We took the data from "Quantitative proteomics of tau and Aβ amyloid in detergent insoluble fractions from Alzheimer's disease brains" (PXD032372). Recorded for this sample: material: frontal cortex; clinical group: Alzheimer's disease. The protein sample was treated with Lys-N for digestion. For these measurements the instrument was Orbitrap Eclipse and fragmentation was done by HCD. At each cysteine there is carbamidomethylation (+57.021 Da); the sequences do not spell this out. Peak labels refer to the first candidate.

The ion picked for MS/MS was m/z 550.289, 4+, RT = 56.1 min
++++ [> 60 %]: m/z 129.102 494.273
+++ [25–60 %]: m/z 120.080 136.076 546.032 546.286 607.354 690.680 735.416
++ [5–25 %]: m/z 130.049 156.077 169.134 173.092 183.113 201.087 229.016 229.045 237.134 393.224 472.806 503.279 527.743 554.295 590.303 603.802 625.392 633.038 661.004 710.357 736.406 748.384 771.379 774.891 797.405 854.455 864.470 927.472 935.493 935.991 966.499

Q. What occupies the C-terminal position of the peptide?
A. R, arginine.

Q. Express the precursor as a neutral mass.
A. It is 2197.127 Da, since (m/z − 1.00728) × 4 gives that value.

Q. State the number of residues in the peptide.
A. It contains 19 residues.

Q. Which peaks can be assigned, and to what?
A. 120.08 [imm. F], 136.08 [imm. Y], 173.09 [int TA], 183.11 [b2-NH3], 201.09 [int AE], 393.22 [y3], 494.27 [y4], 546.03 [parent-NH3++++], 546.29 [b9++], 554.30 [y10++], 603.80 [b10++], 607.35 [y5], 690.68 [y18+++], 735.42 [y7], 797.41 [y14++], 864.47 [y8], 935.49 [y16++], 935.99 [y16++ 13C]

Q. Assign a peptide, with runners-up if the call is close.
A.
* KAEYLCRIGDKEGALTAFR | almost certain, 99%

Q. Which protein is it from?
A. 26S proteasome non-ATPase regulatory subunit 6 (PSMD6, Q15008), residues 107 to 125.

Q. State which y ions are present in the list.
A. y3, y4, y5, y7, y8, y10, y14, y16 and y18.